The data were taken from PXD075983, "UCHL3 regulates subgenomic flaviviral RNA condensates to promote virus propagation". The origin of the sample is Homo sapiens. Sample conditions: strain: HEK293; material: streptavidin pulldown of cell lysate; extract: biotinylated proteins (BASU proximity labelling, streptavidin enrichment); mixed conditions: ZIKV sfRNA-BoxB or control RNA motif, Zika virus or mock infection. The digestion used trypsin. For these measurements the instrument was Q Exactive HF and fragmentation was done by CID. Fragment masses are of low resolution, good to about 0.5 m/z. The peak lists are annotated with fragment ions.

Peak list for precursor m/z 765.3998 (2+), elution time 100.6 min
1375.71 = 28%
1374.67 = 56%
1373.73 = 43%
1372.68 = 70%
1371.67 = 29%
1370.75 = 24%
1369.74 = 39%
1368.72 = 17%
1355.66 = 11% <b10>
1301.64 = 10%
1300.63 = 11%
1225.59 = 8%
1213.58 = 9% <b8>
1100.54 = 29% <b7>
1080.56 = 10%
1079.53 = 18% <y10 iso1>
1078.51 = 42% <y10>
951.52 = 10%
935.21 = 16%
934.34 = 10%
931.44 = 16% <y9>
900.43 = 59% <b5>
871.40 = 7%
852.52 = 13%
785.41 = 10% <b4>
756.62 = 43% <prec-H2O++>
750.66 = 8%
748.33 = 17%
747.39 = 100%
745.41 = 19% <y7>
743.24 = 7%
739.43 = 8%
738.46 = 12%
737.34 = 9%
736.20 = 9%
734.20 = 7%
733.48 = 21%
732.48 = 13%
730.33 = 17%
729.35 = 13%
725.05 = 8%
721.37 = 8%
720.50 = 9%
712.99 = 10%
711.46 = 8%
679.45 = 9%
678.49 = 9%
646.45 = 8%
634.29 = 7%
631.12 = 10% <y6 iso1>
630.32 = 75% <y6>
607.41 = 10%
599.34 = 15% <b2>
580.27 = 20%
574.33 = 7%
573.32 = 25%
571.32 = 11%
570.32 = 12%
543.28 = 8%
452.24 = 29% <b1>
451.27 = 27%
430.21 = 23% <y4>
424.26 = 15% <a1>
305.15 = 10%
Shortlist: {"(+304.21)-FFGEDAEIAAR": 0.99}
Calculated mass: 1528.7846 Da; Intensity explained: 33%; Protein's organism: Homo sapiens; Residues the ladder does not order: G3-E4, A6-E7